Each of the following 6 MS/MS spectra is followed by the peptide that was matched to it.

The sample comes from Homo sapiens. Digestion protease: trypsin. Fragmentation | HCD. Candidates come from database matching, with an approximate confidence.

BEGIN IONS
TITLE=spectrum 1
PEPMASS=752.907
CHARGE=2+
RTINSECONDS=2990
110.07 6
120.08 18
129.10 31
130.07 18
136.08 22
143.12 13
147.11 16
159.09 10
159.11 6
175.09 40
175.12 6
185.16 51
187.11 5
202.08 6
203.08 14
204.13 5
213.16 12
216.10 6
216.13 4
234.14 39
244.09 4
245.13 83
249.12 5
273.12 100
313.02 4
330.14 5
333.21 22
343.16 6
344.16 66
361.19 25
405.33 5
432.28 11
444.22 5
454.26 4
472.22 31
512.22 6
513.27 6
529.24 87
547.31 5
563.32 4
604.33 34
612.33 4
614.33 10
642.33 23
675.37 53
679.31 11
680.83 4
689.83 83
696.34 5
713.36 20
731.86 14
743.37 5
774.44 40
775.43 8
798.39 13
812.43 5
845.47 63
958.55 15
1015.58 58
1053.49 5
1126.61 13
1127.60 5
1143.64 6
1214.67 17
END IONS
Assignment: (+42.01)-TFAQGLAVAGDVVSK
Assignment confidence: 99%
Alternative assignments: n/a
Peak assignments: 273.12 (b2-H2O) | 529.24 (b5-H2O) | 344.16 (b3-H2O) | 845.47 (y9) | 1015.58 (y11) | 675.37 (y7) | 774.44 (y8) | 234.14 (y2) | 604.33 (y6) | 129.10 (y1-H2O) | 472.22 (b4-H2O) | 642.33 (b6-H2O) | 333.21 (y3) | 713.36 (b7-H2O) | 120.08 (imm F) | 1214.67 (y13) | 147.11 (y1) | 958.55 (y10) | 1126.61 (y12-NH3) | 432.28 (y4) | 1143.64 (y12) | 343.16 (internal VAGD) | 159.11 (internal VS-CO) | 547.31 (y5) | 187.11 (internal VS) | 812.43 (b8-H2O) | 244.09 (internal AGD) | 216.13 (y2-H2O) | 563.32 (y12-H2O++)

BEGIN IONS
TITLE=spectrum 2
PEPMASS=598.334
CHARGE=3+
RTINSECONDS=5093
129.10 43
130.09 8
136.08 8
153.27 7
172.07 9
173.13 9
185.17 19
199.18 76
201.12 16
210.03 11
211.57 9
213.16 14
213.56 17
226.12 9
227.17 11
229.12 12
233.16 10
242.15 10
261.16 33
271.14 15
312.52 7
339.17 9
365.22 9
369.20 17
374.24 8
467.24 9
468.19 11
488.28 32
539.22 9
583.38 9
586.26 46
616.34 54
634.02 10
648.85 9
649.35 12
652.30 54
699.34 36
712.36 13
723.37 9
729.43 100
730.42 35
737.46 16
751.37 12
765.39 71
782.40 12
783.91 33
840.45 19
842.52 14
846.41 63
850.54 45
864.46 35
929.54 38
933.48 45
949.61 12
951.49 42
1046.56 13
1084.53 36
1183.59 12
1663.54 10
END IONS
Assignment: IN(+0.98)NTHALVSLLQNLNK
Assignment confidence: 98%
Alternative assignments: n/a
Peak assignments: 729.43 (y6) | 199.18 (internal LL-CO) | 765.39 (b7) | 616.34 (y5) | 652.30 (b6) | 933.48 (b9-H2O) | 129.10 (y1-H2O) | 951.49 (b9) | 929.54 (y8) | 864.46 (b8) | 261.16 (y2) | 488.28 (y4) | 840.45 (y15++) | 185.17 (internal LV-CO) | 201.12 (a2) | 213.16 (internal LV) | 842.52 (y7) | 1046.56 (b10-H2O) | 229.12 (b2) | 227.17 (internal LL) | 242.15 (internal LQ) | 467.24 (b9-H2O++) | 365.22 (y6++) | 374.24 (y3) | 130.09 (y1-NH3)

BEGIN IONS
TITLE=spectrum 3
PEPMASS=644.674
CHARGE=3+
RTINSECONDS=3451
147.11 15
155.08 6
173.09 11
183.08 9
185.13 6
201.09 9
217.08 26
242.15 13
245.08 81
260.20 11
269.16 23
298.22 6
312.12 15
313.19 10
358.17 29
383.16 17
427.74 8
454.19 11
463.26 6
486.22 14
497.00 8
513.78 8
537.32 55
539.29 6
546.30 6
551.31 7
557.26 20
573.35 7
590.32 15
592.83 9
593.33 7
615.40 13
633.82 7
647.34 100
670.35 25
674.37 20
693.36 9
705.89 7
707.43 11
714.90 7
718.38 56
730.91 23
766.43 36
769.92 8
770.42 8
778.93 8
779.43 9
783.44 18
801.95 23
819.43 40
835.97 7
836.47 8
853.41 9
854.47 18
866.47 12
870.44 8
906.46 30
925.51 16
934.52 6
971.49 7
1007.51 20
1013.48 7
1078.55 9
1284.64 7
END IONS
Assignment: DELQALLAATSTAGSQDIK
Assignment confidence: 99%
Alternative assignments: n/a
Peak assignments: 647.34 (y6) | 245.08 (b2) | 718.38 (y7) | 819.43 (y8) | 906.46 (y9) | 358.17 (b3) | 217.08 (a2) | 670.35 (b6) | 1007.51 (y10) | 557.26 (b5) | 854.47 (b8) | 783.44 (b7) | 925.51 (b9) | 590.32 (y5) | 147.11 (y1) | 486.22 (b4) | 242.15 (internal LQ) | 260.20 (y2) | 173.09 (internal AT) | 313.19 (internal LQA) | 1078.55 (y11) | 779.43 (y16-H2O++ iso1) | 778.93 (y16-H2O++) | 836.47 (y17-NH3++ iso1) | 714.90 (y15-H2O++) | 835.97 (y17-NH3++) | 155.08 (internal AT-H2O) | 185.13 (internal AL) | 298.22 (internal ALL)

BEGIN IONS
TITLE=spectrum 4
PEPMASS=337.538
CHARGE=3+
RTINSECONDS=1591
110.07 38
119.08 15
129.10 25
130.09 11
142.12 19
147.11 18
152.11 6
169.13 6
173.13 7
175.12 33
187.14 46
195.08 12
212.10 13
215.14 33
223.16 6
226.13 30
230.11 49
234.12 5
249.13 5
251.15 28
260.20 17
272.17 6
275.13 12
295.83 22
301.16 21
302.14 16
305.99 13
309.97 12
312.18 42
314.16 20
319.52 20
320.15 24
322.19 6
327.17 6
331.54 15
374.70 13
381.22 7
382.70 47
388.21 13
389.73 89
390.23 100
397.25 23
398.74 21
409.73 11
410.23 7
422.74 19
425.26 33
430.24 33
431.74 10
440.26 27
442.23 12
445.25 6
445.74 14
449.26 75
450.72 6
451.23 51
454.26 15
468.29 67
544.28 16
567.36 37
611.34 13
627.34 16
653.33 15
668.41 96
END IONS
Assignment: LTQTVAHLK
Assignment confidence: 99%
Alternative assignments: n/a
Peak assignments: 390.23 (y7-NH3++) | 668.41 (y6) | 389.73 (y7-H2O++) | 449.26 (y8++) | 468.29 (y4) | 230.11 (internal TQ) | 187.14 (a2) | 110.07 (imm H) | 567.36 (y5) | 215.14 (b2) | 251.15 (internal HL) | 440.26 (y8-H2O++) | 129.10 (y1-H2O) | 397.25 (y3) | 398.74 (y7++) | 147.11 (y1) | 260.20 (y2) | 331.54 (p-H2O+++) | 212.10 (internal TQ-H2O) | 130.09 (y1-NH3) | 322.19 (internal AHL) | 223.16 (internal HL-CO)

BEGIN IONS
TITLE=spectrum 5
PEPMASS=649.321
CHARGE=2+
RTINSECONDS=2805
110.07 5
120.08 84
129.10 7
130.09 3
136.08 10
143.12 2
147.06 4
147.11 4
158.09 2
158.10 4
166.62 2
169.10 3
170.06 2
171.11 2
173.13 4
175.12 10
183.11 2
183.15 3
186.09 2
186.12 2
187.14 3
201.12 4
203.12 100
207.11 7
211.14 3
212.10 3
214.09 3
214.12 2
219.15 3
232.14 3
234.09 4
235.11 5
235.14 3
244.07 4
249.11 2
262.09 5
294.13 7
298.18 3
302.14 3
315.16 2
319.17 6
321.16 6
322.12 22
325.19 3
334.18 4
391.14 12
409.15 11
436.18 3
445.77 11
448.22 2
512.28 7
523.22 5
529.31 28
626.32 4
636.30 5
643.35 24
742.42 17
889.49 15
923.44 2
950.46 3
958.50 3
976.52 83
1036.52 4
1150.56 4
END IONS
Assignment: (+43.01)-FMSFVNPLSGR
Assignment confidence: 99%
Alternative assignments: n/a
Peak assignments: 120.08 (imm F) | 976.52 (y9) | 529.31 (y5) | 643.35 (y6) | 322.12 (b2) | 742.42 (y7) | 889.49 (y8) | 391.14 (b3-H2O) | 409.15 (b3) | 175.12 (y1) | 512.28 (y5-NH3) | 207.11 (internal SF-CO) | 294.13 (a2) | 319.17 (y3) | 235.11 (internal SF) | 626.32 (y6-NH3) | 201.12 (internal LS) | 173.13 (internal LS-CO) | 334.18 (internal SFV) | 232.14 (y2) | 302.14 (y3-NH3) | 211.14 (internal PL) | 958.50 (y9-H2O) | 183.15 (internal PL-CO) | 298.18 (internal PLS) | 212.10 (internal NP) | 325.19 (internal NPL) | 183.11 (internal LS-H2O) | 448.22 (internal SFVN) | 158.09 (y1-NH3) | 186.12 (internal VN-CO) | 214.12 (internal VN)

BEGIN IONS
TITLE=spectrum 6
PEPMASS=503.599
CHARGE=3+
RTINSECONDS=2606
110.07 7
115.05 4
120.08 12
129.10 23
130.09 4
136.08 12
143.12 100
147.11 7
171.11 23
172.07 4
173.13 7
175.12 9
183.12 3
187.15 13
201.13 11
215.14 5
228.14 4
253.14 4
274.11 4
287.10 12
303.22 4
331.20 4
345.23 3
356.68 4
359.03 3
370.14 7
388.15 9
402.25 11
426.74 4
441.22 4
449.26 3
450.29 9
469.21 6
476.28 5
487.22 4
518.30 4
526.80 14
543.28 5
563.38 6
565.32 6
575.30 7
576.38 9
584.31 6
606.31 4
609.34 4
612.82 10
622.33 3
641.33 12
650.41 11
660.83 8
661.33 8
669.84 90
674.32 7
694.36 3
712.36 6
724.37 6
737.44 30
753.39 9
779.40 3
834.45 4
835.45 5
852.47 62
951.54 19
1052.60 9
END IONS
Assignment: GLGGGDTVDSSIFRK
Assignment confidence: 99%
Alternative assignments: n/a
Peak assignments: 143.12 (a2) | 669.84 (y13++) | 852.47 (y7) | 737.44 (y6) | 129.10 (y1-H2O) | 171.11 (b2) | 951.54 (y8) | 526.80 (y9++) | 641.33 (y12++) | 120.08 (imm F) | 287.10 (internal GGGD) | 650.41 (y5) | 201.13 (internal TV) | 612.82 (y11++) | 450.29 (y3) | 1052.60 (y9) | 661.33 (y13-NH3++) | 147.11 (y1) | 575.30 (y10-H2O++) | 173.13 (internal TV-CO) | 584.31 (y10++) | 563.38 (y4) | 476.28 (y8++) | 303.22 (y2) | 274.11 (internal GDT) | 834.45 (y7-H2O) | 228.14 (b3) | 172.07 (internal GGG) | 130.09 (y1-NH3) | 115.05 (internal GG) | 426.74 (y7++) | 183.12 (internal TV-H2O)